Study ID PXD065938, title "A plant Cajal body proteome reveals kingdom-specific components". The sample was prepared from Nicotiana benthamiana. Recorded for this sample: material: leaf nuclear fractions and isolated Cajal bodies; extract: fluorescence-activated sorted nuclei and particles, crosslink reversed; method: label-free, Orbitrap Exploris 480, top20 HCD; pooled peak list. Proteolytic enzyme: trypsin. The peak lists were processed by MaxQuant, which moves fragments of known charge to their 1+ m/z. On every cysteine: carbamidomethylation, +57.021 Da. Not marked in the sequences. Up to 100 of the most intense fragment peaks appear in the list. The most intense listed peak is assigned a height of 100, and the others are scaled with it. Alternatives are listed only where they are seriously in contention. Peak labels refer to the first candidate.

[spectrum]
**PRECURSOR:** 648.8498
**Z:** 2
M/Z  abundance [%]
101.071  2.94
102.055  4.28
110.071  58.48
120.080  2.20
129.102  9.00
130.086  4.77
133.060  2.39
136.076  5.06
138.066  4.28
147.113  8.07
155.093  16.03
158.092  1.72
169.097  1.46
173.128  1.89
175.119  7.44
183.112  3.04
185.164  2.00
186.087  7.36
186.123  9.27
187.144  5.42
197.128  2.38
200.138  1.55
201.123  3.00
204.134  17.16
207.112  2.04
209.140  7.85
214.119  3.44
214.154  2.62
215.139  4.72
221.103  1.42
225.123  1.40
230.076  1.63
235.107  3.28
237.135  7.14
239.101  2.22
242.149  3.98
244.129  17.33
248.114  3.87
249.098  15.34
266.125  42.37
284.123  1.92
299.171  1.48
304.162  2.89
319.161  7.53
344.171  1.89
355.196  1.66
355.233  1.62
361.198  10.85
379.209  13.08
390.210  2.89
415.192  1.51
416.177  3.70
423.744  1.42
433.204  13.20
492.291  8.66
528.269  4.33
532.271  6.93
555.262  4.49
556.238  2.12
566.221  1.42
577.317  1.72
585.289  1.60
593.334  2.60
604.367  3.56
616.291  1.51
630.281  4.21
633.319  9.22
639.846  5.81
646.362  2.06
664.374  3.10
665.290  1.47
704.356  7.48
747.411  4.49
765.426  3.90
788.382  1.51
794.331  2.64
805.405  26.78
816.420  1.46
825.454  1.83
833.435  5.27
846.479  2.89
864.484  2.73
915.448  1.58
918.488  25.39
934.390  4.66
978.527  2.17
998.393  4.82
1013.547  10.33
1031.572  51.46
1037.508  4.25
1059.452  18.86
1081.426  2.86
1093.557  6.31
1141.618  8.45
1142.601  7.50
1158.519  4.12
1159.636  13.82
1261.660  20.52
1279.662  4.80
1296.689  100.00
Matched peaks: y1 +K = 147.113, y2 +G = 204.134, y3 +D = 319.161, y4 +N = 433.204, y5 +V = 532.271, y6 +T = 633.319, y7 +A = 704.356, y8 +T = 805.405, y9 +I = 918.488, y10 +L = 1031.572, y11 +Q = 1159.636, b2 +HQ = 266.125, b3 +L = 379.209, b4 +I = 492.291, b5 +T = 593.334, b6 +A = 664.374, b7 +T = 765.426, b8 +V = 864.484, b9 +N = 978.527, b10 +D = 1093.557, y1-H2O = 129.102, y1-NH3 = 130.086, y2-H2O = 186.123, y4-H2O = 415.192, y4-NH3 = 416.177, y6-NH3 = 616.291, y7-NH3++ = 344.171, y8-NH3 = 788.382, y11-H2O = 1141.618, y11-NH3 = 1142.601, b2-H2O = 248.114, b2-NH3 = 249.098, b3-H2O = 361.198, b6-H2O = 646.362, b7-H2O = 747.411, b8-H2O = 846.479, b8-H2O++ = 423.744, precursor-H2O++ = 639.846, precursor = 1296.689, internal-TV-CO = 173.128, internal-TV-H2O = 183.112, internal-IT-CO = 187.144, internal-IT-H2O = 197.128, internal-TV = 201.123, internal-VN = 214.119, internal-QL-CO = 214.154, internal-IT = 215.139, internal-ND = 230.076, internal-QL = 242.149, internal-QLI = 355.233, immonium Q = 101.071, immonium H = 110.071
Call: HQLITATVNDGK (firm, 99%)
Precursor mass error: +1.3 ppm
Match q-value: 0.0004
Observed mass: 1295.685 Da